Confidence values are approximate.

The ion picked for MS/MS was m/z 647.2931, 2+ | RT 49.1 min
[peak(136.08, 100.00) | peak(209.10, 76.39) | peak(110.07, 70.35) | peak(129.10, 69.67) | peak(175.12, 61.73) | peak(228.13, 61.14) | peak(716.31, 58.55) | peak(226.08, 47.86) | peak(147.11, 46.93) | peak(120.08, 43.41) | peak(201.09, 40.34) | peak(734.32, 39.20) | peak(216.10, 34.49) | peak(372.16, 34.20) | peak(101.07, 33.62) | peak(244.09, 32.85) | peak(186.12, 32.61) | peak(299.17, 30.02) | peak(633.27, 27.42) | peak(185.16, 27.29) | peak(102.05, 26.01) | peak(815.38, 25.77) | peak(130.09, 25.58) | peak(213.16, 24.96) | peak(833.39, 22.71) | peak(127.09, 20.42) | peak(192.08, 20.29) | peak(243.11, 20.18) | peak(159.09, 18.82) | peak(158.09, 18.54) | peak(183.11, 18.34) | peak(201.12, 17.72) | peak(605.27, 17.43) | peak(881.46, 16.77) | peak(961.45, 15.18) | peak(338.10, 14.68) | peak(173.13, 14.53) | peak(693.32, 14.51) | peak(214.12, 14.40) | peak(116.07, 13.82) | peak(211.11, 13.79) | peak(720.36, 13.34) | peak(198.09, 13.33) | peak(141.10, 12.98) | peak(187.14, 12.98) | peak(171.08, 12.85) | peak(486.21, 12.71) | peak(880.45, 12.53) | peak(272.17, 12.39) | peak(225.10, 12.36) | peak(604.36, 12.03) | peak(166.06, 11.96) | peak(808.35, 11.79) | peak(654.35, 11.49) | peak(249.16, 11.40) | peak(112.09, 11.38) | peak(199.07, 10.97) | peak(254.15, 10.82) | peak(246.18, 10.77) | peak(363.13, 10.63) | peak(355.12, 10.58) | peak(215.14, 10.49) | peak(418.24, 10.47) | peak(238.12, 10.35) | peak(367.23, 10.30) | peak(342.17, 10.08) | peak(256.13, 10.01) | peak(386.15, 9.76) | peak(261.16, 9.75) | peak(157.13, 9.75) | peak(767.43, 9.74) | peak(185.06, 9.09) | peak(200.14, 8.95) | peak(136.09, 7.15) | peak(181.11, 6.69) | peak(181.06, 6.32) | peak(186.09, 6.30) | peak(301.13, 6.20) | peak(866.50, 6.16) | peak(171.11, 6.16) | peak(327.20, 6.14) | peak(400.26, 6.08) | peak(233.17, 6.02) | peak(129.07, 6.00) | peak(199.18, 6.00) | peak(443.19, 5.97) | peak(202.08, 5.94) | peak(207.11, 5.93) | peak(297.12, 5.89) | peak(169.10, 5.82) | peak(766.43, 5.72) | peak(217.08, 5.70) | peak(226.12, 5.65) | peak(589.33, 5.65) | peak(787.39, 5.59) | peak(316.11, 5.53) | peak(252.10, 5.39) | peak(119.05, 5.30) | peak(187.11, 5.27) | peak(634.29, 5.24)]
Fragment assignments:
- 209.10: b2
- 372.16: b3
- 486.21: b5
- 633.27: b6
- 734.32: b7
- 833.39: b8
- 961.45: b9
- 201.09: y2-H2O
- 316.11: y3-NH3
- 443.19: y4-H2O
- 716.31: b7-H2O
- 815.38: b8-H2O
- 181.11: a2
- 342.17: VQN internal
- 101.07: imm. Q
- 102.05: imm. E
- 110.07: imm. H
- 120.08: imm. F
- 136.08: imm. Y
Best match: AHYGGFTVQNEA, 0.99
Molecular formula: C57H80N16O19
Theoretical neutral mass: 1292.5786 Da
Cleavages seen: 7 of 11
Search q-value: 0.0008
From protein: Fibrinogen beta chain (FGB, P02675)
Termini: one end was not made by the enzyme
Order not fixed by the main ion series: A1-H2, N10-A12

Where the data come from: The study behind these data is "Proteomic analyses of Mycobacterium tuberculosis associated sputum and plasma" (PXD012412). Species listed for the study: Mycobacterium tuberculosis and Homo sapiens. Sample details: extract: FASP tryptic digest. The sample was digested using trypsin. Fragment spectra were generated by HCD and measured on Q Exactive.